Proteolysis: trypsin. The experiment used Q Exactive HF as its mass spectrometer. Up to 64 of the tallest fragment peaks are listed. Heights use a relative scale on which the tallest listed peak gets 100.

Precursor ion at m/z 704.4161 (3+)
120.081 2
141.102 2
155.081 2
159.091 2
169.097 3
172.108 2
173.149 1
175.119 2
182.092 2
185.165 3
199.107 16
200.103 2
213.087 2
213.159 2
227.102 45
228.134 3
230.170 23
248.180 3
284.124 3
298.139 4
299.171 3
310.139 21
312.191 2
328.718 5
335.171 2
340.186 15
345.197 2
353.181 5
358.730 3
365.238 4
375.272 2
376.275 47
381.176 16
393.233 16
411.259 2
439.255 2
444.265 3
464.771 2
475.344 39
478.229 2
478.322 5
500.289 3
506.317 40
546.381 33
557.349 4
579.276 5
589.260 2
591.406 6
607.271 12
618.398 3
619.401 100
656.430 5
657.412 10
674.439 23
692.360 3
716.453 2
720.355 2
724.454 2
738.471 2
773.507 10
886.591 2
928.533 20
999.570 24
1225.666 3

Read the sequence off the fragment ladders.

With a charge of 3+, the precursor at m/z 704.4161 amounts to 2110.226 Da as a neutral molecule.

Beginning at water plus a proton (19.018), read the y ions from the C-terminus:
y1 376.275: +357.257 = K(+229.16)
y2 475.344: +99.069 = V
y3 546.381: +71.037 = A
y4 674.439: +128.058 = Q
y5 773.507: +99.068 = V
y6 886.591: +113.084 = L/I
MH+ minus the last y ion: 1224.64 = an unread stretch

b ladder as read from the N-terminus, with a proton (1.007) as the base:
b1 393.233: +392.226 = Y with the terminal +229.16
b2 506.317: +113.084 = L/I
b3 619.401: +113.084 = L/I
b4 716.453: +97.052 = P
b6 928.533: +212.080 = a gap (could be D + P, in either order)
b7 999.570: +71.037 = A
b9 1225.666: +226.096 = a gap (could be E + P, in either order)

From these steps alone: (tmt)-YLLP{212.080}A{226.096}LVQAVK(tmt). Leu and Ile weigh the same, so both are written L.

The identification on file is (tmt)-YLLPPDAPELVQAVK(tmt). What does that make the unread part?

Gap 212.080 -> PD (212.080)
Gap 226.096 -> PE (226.095)
Its calculated mass is 2110.244 Da, and the precursor gives 2110.226.

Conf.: confident
Matched peaks: 376.275 = y1, 475.344 = y2, 546.381 = y3, 674.439 = y4, 773.507 = y5, 886.591 = y6, 393.233 = b1, 506.317 = b2, 619.401 = b3, 716.453 = b4, 928.533 = b6, 999.570 = b7, 1225.666 = b9, 656.430 = y4-18, 657.412 = y4-17, 365.238 = a1, 478.322 = a2, 591.406 = a3, 141.102 = internal-AP-28, 169.097 = internal-AP, 172.108 = internal-QA-28, 185.165 = internal-LV-28, 199.107 = internal-PE-28, 200.103 = internal-QA, 213.087 = internal-PD, 213.159 = internal-LV, 227.102 = internal-PE, 228.134 = internal-VQ, 284.124 = internal-PDA, 298.139 = internal-APE, 299.171 = internal-VQA, 310.139 = internal-PPD, 340.186 = internal-PEL, 381.176 = internal-PPDA, 439.255 = internal-PELV, 478.229 = internal-PPDAP, 607.271 = internal-PPDAPE, 230.170 = tag ion